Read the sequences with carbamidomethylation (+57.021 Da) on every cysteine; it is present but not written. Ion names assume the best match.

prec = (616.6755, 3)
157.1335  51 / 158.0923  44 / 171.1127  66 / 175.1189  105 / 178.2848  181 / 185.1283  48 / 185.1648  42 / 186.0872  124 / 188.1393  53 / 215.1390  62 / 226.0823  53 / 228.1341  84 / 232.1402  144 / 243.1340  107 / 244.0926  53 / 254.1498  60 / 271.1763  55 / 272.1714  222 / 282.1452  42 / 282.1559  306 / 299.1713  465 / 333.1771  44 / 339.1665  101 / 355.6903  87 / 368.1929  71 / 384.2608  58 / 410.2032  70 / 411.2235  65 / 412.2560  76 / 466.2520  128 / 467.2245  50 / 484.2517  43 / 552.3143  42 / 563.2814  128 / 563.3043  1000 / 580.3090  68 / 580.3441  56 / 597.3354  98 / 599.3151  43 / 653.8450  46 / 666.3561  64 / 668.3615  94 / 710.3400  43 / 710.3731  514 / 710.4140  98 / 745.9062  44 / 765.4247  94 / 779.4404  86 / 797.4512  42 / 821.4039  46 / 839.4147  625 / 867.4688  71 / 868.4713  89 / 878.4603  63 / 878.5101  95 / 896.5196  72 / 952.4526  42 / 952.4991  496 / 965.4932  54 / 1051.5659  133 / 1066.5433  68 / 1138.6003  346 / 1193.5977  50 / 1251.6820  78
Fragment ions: 563.3043 [y5] | 839.4147 [y7] | 710.3731 [y6] | 952.4991 [y8] | 299.1713 [b3] | 1138.6003 [y10] | 282.1559 [y5(2+)] | 272.1714 [y2] | 1051.5659 [y9] | 466.2520 [y4] | 186.0872 [internal GQ] | 243.1340 [internal IE] | 175.1189 [y1] | 597.3354 [b6] | 710.4140 [b7] | 878.5101 [b9-H2O] | 355.6903 [y6(2+)] | 779.4404 [b8-H2O] | 228.1341 [internal IN] | 1251.6820 [y11] | 412.2560 [b4] | 896.5196 [b9] | 580.3090 [b6-NH3] | 171.1127 [b2] | 215.1390 [internal IE-CO] | 384.2608 [a4] | 271.1763 [a3] | 157.1335 [internal AL-CO] | 185.1283 [internal AL] | 821.4039 [y7-H2O] | 158.0923 [y1-NH3] | 282.1452 [b3-NH3] | 797.4512 [b8]
Proposed peptide: IGQINALSVIEFPGHPR, very high
Modifications: none
Bond coverage: 13 of 16
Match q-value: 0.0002
Protein's organism: Escherichia coli

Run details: The sample originates from Escherichia coli. The study develops and validates false-discovery-rate estimation for protein-protein interactions identified by crosslinking mass spectrometry in E. coli. In this dataset, complexes affinity-purified from E. coli K12 strains with endogenously SPA-tagged RpoB, NusG or YacL were crosslinked with the photoactivatable crosslinker sulfo-SDA. Crosslinked peptides were separated by size exclusion and acquired per fraction in duplicate injections to map the binding site of YacL on RNA polymerase. Conditions of this sample: run type: fraction series; strain: K12; material: affinity pull-down eluate from cell lysate; genotype: SPA-tagged nusG; treatment: anti-FLAG pull-down, bait NusG; extract: sulfo-SDA crosslinked tryptic peptides, peptide size exclusion fraction; fraction: SEC fraction 08. The sample was digested using trypsin. Instrument | Orbitrap Fusion Lumos.